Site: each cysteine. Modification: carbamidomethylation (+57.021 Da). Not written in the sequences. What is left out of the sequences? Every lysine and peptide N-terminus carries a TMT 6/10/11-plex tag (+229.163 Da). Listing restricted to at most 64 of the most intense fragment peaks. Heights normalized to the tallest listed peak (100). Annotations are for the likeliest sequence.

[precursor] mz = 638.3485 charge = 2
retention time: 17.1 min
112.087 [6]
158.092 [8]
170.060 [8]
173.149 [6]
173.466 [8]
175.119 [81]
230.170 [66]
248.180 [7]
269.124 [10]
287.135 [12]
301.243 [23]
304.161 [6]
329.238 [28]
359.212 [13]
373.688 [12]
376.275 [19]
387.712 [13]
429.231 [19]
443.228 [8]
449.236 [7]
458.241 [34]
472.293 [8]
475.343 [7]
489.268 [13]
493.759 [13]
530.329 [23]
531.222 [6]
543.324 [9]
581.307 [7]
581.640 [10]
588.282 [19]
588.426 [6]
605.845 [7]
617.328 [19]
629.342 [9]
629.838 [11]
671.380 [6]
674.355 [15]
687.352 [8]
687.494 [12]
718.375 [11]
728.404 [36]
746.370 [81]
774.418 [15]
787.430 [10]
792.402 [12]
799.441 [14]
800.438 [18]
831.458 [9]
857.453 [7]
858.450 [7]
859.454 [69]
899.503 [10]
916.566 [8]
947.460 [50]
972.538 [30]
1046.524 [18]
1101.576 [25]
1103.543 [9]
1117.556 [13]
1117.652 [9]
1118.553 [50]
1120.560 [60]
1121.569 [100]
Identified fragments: y1 +R 175.119, y2 +E 304.161, y4 +LI 530.329, y6 +QE 787.430, y7 +C 947.460, b1 +V 329.238, b2 +C 489.268, b3 +Q 617.328, b4 +E 746.370, b5 +L 859.454, b6 +I 972.538, b7 +E 1101.576, y1-NH3 158.092, y2-NH3 287.135, a1 301.243, a4 718.375, a5 831.458, p-H2O²⁺ 629.342, p-NH3²⁺ 629.838, internal CQEL 531.222, immonium R-NH3 112.087, tag ion 230.170
Best hit: VCQELIER
Certainty: 0.99
Molecular formula: C51[13C]4H95N14[15N]O17S | Monoisotopic mass: 1274.6856 Da | Precursor mass error: -2.4 ppm | Explained intensity: 47% | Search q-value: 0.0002 | Protein: 40S ribosomal protein S20-like protein (CTHT_0020000, G0S379) | Protein positions: 34-41 | Measured neutral mass: 1274.682 Da | Residues the ladder does not order: none

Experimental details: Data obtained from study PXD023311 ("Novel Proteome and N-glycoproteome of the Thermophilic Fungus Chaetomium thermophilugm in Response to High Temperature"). The sample was taken from Thermochaetoides thermophila. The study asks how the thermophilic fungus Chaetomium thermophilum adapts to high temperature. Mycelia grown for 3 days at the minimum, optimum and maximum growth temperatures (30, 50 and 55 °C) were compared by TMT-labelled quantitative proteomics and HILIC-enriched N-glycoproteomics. Conditions of this sample: strain: CGMCC 3.17990; material: mycelium; medium: CCM medium; time: 3 days growth; temperature: 30, 50 and 55 °C mixed in one TMT set; fraction: 10. Proteins were digested with trypsin. Note that the data were acquired on Q Exactive Plus with HCD fragmentation.